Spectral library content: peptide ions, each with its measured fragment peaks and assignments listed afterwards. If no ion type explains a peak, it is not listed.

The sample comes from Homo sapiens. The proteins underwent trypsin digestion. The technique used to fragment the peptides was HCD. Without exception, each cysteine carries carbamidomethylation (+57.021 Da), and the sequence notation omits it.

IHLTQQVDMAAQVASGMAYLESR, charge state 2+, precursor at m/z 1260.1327
<pre>
- 110.073;6 <imm(H)>
- 223.157;11 <a2>
- 251.151;100 <b2>
- 262.153;14 <y2>
- 364.237;81 <b3>
- 465.288;14 <b4>
- 593.350;8 <b5>
- 667.350;9 <y5>
- 721.400;33 <b6>
- 738.386;13 <y6>
- 820.473;16 <b7>
- 926.440;11 <y8>
- 935.496;30 <b8>
- 1013.479;37 <y9>
- 1066.550;14 <b9>
- 1084.514;60 <y10>
- 1137.582;12 <b10>
- 1183.590;32 <y11>
- 1251.612;27 <precursor-NH3++>
- 1311.637;25 <y12>
- 1382.674;31 <y13>
- 1453.727;30 <y14>
- 1584.762;37 <y15>
- 1699.787;38 <y16>
- 1798.849;29 <y17>
- 2156.063;16 <y20>
</pre>
Confidence: almost certain, 99%